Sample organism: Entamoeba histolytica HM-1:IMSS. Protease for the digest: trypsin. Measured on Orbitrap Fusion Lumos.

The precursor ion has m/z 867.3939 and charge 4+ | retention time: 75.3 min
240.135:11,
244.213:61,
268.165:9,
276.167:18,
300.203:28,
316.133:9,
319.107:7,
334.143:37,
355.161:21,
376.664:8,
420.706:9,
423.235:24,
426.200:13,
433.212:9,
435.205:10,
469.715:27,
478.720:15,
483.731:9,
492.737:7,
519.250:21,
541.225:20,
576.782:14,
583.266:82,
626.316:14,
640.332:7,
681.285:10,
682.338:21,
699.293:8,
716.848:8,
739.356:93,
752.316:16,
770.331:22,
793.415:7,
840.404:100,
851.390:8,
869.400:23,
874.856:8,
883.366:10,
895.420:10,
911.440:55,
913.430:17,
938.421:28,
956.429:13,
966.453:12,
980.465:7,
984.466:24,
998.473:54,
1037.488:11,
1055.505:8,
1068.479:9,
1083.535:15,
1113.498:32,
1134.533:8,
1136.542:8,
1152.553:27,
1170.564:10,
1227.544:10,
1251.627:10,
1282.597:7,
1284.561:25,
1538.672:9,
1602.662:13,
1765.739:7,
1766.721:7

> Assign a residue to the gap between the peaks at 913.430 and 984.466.
Difference 71.036, in line with alanine (A) (residue mass 71.037).

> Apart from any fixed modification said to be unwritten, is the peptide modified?
Yes. What should be reported: oxidation on M16, oxidation on M21 and carbamidomethylation on C30.

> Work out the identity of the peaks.
| m/z | ion |
|---|---|
| 840.404 | y7 |
| 739.356 | y6 |
| 583.266 | y4 |
| 911.440 | y8 |
| 998.473 | y9 |
| 334.143 | int(VSM(ox)) |
| 1113.498 | y10 |
| 1152.553 | b12-H2O |
| 1284.561 | y12 |
| 423.235 | y3 |
| 984.466 | b10 |
| 682.338 | y5 |
| 355.161 | int(PEQ) |
| 541.225 | int(PEQAD) |
| 276.167 | y2 |
| 913.430 | b9 |
| 1083.535 | b11 |
| 426.200 | int(PEQA) |
| 1602.662 | y15 |
| 966.453 | b10-H2O |
| 895.420 | b9-H2O |
| 883.366 | y16^2+ |
| 1251.627 | b13-H2O |
| 1170.564 | b12 |
| 1227.544 | y11 |
| 316.133 | int(VSM(ox)-H2O) |
| 1538.672 | y15-CH4SO |
| 420.706 | y7^2+ |
| 433.212 | int(VVSM(ox)) |
| 851.390 | parent-CH4SO^4+ |
| 874.856 | y16-NH3^2+ |
| 980.465 | y9-H2O |
| 319.107 | int(GNM(ox)) |
| 1765.739 | y16 |
| 640.332 | b6 |

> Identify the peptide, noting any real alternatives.
ITPEQADGTAVSVVSM(ox)VYGNM(ox)GNDSATGVC(cam)FTR
Conf.: near certain
Other candidates: -

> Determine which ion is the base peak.
m/z 840.404 = y7; the last 7 residues (TGVCFTR), charge 1+.

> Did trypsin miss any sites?
No missed cleavages.